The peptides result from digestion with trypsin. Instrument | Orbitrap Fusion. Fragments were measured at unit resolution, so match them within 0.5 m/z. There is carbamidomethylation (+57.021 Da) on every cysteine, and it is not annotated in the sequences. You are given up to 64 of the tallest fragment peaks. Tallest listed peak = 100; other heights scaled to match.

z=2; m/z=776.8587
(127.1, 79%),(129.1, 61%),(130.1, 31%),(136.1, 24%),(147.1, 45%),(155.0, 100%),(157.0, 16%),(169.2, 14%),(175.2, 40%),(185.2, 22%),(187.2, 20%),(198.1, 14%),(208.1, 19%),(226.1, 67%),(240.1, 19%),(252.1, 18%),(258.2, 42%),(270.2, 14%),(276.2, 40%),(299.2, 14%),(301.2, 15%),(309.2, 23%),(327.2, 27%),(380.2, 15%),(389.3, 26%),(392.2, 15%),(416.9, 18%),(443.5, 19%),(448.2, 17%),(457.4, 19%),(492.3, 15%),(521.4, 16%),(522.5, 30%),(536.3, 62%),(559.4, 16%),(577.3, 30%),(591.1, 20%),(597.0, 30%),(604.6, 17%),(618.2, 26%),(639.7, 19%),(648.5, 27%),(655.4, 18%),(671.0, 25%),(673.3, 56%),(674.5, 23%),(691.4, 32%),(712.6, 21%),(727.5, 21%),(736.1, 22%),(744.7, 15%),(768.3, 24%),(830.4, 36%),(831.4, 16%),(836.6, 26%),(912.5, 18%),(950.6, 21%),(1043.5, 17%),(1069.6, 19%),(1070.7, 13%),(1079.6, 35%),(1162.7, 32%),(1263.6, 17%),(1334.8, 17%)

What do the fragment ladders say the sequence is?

For precursor m/z 776.8587 and charge 2+: neutral mass 1551.703 Da.

With water plus a proton (19.018) as the starting point, the y ladder from the C-terminus reads:
y1 147.1: +128.1 = K/Q
y2 276.2: +129.1 = E
y3 389.3: +113.1 = L/I
y4 536.3: +147.0 = F
y5 673.3: +137.0 = H
y6 836.6: +163.3 = Y
y7 950.6: +114.0 = N
y8 1079.6: +129.0 = E
Remainder from the last y ion to MH+: 473.1 = a gap that this step does not resolve

b ladder as read from the N-terminus, with a proton (1.007) as the base:
b2 155.0: +154.0 = a gap that fits G + P (order open)
b3 226.1: +71.1 = A
b4 327.2: +101.1 = T

The complement of y 1079.6 lies 146.9 from b 327.2: maybe F, or M(+15.99)

That gives [154.0]AT[146.9]ENYHFLE(K/Q); these steps do not settle the rest. Each L may be isoleucine.

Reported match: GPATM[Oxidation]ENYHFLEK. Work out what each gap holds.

- GP: calculated 154.074, observed 154.0
- M[Oxidation]: calculated 147.035, observed 146.9
Calculated mass 1551.703 Da; observed 1551.703 Da.

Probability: 0.99
Identified fragments: y_1 +K (147.1), y_2 +E (276.2), y_3 +L (389.3), y_4 +F (536.3), y_5 +H (673.3), y_6 +Y (836.6), y_7 +N (950.6), y_8 +E (1079.6), b_2 +GP (155.0), b_3 +A (226.1), b_4 +T (327.2), y_1-H2O (129.1), y_2-H2O (258.2), b_3-H2O (208.1), b_4-H2O (309.2), a_2 (127.1), a_3 (198.1), a_4 (299.2), y_5-H2O or y_10-H2O(2+) (655.4), imm(Y) (136.1), y_5 isotope (674.5)